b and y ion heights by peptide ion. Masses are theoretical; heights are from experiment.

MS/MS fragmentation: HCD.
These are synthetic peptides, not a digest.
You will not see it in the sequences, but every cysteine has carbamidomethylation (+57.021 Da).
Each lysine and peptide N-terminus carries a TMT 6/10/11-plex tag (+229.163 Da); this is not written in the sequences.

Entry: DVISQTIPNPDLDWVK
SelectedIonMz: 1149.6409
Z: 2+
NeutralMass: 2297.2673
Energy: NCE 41
mzs: [345.197, 376.276, 444.266, 475.344, 557.350, 644.382, 661.423, 772.440, 776.450, 873.488, 889.534, 986.572, 1004.561, 1101.614, 1215.657, 1312.710]
intensities: [999, 599, 859, 280, 529, 310, 589, 360, 100, 330, 130, 70, 20, 110, 10, 60]
annotation: ["b1", "y1", "b2", "y2", "b3", "b4", "y3", "b5", "y4", "b6", "y5", "b7", "y6", "y7", "y8", "y9"]

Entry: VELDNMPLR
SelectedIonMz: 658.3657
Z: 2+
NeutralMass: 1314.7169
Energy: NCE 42
mzs: [175.119, 288.203, 329.239, 385.256, 458.281, 516.296, 571.365, 630.339, 686.392, 745.366, 800.435, 858.450, 931.476, 987.493, 1028.528]
intensities: [759, 30, 300, 250, 420, 100, 140, 999, 869, 90, 869, 210, 190, 150, 20]
annotation: ["y1", "y2", "b1", "y3", "b2", "y4", "b3", "y5", "b4", "y6", "b5", "y7", "b6", "y8", "b7"]

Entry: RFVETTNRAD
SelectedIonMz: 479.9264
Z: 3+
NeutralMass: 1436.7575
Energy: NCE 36
mzs: [134.045, 193.639, 205.082, 267.173, 316.708, 361.183, 381.229, 431.753, 475.226, 482.277, 539.298, 576.274, 677.321, 806.364, 905.432, 1052.501]
intensities: [266, 422, 200, 167, 133, 67, 610, 266, 366, 333, 566, 588, 999, 444, 178, 133]
annotation: ["y1", "b1^2", "y2", "b2^2", "b3^2", "y3", "b4^2", "b5^2", "y4", "b6^2", "b7^2", "y5", "y6", "y7", "y8", "y9"]

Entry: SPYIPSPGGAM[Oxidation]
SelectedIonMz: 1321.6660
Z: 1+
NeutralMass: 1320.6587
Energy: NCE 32
mzs: [166.053, 317.202, 351.133, 414.255, 448.186, 535.218, 577.318, 632.271, 690.402, 745.355, 787.455, 874.487, 1005.471, 1028.561, 1085.583, 1156.620]
intensities: [10, 260, 10, 10, 380, 40, 649, 270, 999, 30, 40, 210, 40, 20, 30, 110]
annotation: ["y1", "b1", "y4", "b2", "y5", "y6", "b3", "y7", "b4", "y8", "b5", "b6", "y10", "b8", "b9", "b10"]

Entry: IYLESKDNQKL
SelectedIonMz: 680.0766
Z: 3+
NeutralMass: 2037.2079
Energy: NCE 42
mzs: [132.102, 343.254, 489.360, 506.318, 596.871, 602.377, 617.418, 619.402, 645.893, 654.384, 710.414, 711.406, 731.461, 748.444, 766.956, 775.435, 835.476, 846.488, 848.488, 1307.761, 1419.821]
intensities: [25, 999, 271, 567, 49, 49, 123, 247, 222, 333, 123, 99, 407, 284, 123, 86, 62, 185, 284, 25, 49]
annotation: ["y1", "b1", "y2", "b2", "b6^2", "y6^2", "y3", "b3", "y7^2", "b7^2", "y8^2", "b8^2", "y4", "b4", "y9^2", "b9^2", "b5", "y5", "y10^2", "b7", "y8"]

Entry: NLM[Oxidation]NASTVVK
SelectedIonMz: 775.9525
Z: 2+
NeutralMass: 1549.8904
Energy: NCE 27
mzs: [344.213, 376.276, 457.297, 475.344, 574.413, 604.333, 675.460, 718.376, 762.492, 789.413, 833.529, 876.445, 947.572, 977.492, 1076.561, 1094.608, 1175.629, 1207.692]
intensities: [480, 999, 490, 450, 170, 160, 170, 100, 320, 160, 140, 60, 170, 50, 100, 90, 160, 80]
annotation: ["b1", "y1", "b2", "y2", "y3", "b3", "y4", "b4", "y5", "b5", "y6", "b6", "y7", "b7", "b8", "y8", "b9", "y9"]

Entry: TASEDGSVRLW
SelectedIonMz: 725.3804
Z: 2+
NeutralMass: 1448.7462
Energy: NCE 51
mzs: [205.097, 318.181, 331.218, 402.255, 474.282, 489.287, 573.351, 618.330, 660.383, 717.404, 733.357, 790.378, 832.431, 877.410, 976.478]
intensities: [380, 150, 999, 739, 130, 699, 60, 589, 30, 430, 879, 509, 80, 240, 30]
annotation: ["y1", "y2", "b1", "b2", "y3", "b3", "y4", "b4", "y5", "y6", "b5", "b6", "y7", "b7", "b8"]

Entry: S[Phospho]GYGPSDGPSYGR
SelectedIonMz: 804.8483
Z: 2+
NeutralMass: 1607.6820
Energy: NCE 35
mzs: [175.119, 232.140, 395.204, 397.169, 454.190, 482.236, 579.289, 617.253, 636.310, 674.275, 751.337, 838.369, 935.422, 973.387, 992.443, 1030.408, 1155.506, 1212.528]
intensities: [100, 30, 30, 80, 10, 20, 40, 50, 999, 50, 30, 10, 60, 70, 90, 20, 30, 70]
annotation: ["y1", "y2", "y3", "b1", "b2", "y4", "y5", "b3", "y6", "b4", "y7", "y8", "y9", "b7", "y10", "b8", "y11", "y12"]